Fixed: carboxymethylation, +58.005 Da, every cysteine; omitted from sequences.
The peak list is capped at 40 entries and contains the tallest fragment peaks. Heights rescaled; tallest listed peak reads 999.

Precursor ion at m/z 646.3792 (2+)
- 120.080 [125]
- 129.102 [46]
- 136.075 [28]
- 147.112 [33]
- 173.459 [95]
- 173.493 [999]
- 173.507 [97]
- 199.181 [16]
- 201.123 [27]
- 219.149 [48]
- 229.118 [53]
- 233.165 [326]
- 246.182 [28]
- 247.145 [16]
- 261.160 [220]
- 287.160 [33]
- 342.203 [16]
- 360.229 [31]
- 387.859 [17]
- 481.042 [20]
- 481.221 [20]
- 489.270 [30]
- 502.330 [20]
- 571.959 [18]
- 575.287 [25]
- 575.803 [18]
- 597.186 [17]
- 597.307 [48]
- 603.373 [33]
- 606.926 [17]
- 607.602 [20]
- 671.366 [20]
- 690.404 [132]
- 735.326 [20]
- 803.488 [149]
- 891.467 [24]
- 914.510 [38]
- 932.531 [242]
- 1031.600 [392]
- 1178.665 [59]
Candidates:
1. IFVELSTLLEK 0.99
Calculated mass: 1290.7435 Da | Mass error: +0.3 ppm | Explained intensity: 55% | Bond coverage: 7 of 10 | Measured neutral mass: 1290.744 Da
Peak assignments:
imm F: 120.080
y1-H2O: 129.102
y1: 147.112
int LS: 201.123
int FV-CO: 219.149
int VE: 229.118
a2: 233.165
int FV: 247.145
b2: 261.160
int VEL: 342.203
b3: 360.229
b4: 489.270
y5: 603.373
y6: 690.404
y7: 803.488
y8: 932.531
y9: 1031.600
y10: 1178.665

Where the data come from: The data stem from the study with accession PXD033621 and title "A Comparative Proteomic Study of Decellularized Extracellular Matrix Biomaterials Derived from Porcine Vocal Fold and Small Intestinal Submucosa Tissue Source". The sample analysed here came from Sus scrofa. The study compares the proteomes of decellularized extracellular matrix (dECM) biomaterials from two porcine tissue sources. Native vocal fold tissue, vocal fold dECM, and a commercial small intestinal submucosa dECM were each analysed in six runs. Proteolysis: trypsin. The instrument was Orbitrap Fusion.